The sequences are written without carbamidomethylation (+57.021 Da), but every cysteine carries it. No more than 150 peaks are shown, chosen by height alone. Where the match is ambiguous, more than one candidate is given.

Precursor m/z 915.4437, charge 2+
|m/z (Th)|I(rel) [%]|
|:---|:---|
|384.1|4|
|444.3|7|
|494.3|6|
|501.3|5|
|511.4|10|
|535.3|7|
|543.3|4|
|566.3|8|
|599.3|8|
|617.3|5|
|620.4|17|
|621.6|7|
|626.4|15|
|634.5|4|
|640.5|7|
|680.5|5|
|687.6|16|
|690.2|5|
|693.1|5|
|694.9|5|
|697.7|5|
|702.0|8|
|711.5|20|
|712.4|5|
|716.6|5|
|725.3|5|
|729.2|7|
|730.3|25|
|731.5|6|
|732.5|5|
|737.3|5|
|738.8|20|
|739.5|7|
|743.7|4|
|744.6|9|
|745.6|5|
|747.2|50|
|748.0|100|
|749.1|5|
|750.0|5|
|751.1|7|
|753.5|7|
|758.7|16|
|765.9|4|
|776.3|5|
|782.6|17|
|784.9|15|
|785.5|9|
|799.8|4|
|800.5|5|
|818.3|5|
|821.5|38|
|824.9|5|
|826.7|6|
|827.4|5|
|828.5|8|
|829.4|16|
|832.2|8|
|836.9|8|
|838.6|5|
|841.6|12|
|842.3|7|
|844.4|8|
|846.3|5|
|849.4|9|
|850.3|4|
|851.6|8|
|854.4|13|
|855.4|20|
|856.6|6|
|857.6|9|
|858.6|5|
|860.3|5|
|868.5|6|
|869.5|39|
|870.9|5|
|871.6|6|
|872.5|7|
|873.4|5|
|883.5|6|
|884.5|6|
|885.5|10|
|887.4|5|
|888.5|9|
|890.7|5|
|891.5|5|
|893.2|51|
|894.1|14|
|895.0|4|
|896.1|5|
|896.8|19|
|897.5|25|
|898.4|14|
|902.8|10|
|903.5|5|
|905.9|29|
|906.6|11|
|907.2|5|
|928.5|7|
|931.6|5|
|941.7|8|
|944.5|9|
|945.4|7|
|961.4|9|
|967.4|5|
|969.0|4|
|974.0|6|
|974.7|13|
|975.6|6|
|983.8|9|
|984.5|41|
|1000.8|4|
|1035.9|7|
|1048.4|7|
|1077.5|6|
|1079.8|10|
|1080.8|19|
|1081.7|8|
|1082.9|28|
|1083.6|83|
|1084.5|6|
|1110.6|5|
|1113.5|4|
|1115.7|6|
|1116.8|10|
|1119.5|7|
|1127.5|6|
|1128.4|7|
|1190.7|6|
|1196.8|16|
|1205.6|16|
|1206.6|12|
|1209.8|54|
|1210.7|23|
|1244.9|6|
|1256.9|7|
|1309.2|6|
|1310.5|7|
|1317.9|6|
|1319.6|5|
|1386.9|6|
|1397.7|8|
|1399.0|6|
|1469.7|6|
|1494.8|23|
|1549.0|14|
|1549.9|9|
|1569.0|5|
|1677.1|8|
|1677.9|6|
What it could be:
  MGFPSNIVDSAAENMIK(+6) [99%]
PTMs: a heavy SILAC label on K17; Chemical formula: C72[13C]6H126N20O26S2; Theoretical neutral mass: 1828.8795 Da; Precursor error: -3.6 ppm; Share of listed intensity explained: 31%; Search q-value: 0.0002; From protein: Succinate--CoA ligase [ADP-forming] subunit beta, mitochondrial (Sucla2, Q9Z2I9); Location: 226-242; Stretches of unproven order: M1-G2, S5-N6, N14-K17
Assignments: 511.4 is y4, 640.5 is y5 +E, 711.5 is y6 +A, 869.5 is y8 +SA, 984.5 is y9 +D, 1083.6 is y10 +V, 1196.8 is y11 +I, 1397.7 is y13 +SN, 1494.8 is y14 +P, 748.0 is y14++, 821.5 is y15++ +F, 961.4 is b9, 1048.4 is b10 +S, 1119.5 is b11 +A, 1190.7 is b12 +A, 1319.6 is b13 +E, 494.3 is y4-NH3, 617.3 is b6-NH3, 730.3 is b7-NH3, 828.5 is b8-H2O, 829.4 is b8-NH3, 944.5 is b9-NH3, 906.6 is prec-H2O++, 712.4 is y6 M+1, 731.5 is b7-NH3 M+1, 945.4 is b9-NH3 M+1, 1084.5 is y10 M+1

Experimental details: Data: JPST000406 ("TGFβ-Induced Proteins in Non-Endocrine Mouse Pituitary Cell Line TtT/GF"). Sampled organism(s): Mus musculus. The sample: strain: TtT/GF; material: cultured cells; silac mix: vehicle (light) and TGFβ (heavy); fraction: fraction 3. Digestion protease: trypsin. The instrument in this experiment was LTQ Orbitrap. Fragment masses are of low resolution, good to about 0.5 m/z.